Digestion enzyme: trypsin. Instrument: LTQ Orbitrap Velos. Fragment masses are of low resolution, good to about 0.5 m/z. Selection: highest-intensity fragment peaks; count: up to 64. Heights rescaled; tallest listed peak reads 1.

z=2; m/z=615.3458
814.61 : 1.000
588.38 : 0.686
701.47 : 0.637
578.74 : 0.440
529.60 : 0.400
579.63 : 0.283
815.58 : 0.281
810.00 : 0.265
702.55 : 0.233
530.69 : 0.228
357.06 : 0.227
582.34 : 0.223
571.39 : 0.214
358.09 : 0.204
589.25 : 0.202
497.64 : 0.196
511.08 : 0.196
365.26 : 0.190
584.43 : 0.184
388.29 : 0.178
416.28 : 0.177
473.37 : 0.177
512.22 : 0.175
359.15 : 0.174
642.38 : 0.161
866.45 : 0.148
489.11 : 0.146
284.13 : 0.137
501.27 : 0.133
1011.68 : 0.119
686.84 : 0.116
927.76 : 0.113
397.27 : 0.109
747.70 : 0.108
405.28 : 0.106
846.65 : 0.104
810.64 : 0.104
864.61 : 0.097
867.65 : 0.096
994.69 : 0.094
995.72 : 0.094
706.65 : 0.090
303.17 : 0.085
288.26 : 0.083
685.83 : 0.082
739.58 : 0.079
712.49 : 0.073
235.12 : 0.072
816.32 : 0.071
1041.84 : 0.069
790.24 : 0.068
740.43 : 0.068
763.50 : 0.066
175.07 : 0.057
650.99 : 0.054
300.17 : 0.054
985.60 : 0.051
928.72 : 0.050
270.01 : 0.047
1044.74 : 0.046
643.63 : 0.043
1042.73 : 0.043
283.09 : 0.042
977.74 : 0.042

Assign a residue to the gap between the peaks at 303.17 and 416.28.
Subtraction gives 113.11, which matches the residue mass of leucine or isoleucine (L/I) (113.08).

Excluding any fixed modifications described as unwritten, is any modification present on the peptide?
Modifications to report: none.

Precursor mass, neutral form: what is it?
The m/z less the proton mass (1.00728), all multiplied by 2, is 1228.677 Da.

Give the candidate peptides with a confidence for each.
TSNILLDANLR
How sure: confident

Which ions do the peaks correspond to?
175.07: y1, 288.26: y2, 473.37: y4, 588.38: y5, 701.47: y6, 814.61: y7, 927.76: y8, 303.17: b3, 416.28: b4, 642.38: b6, 571.39: y5-17, 739.58: b7-18, 388.29: a4, 589.25: y5 isotope, 702.55: y6 isotope, 815.58: y7 isotope, 928.72: y8 isotope

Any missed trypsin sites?
None were missed.

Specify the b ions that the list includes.
b3, b4 and b6.

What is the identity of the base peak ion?
The peak at m/z 814.61 belongs to y7, i.e. the last 7 residues (LLDANLR), charge 1+.

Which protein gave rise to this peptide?
Protein kinase domain-containing protein (POPTR_005G259600, B9H5Z0, Populus trichocarpa), residues 477 to 487 (not unique: other genes encoding it, 3).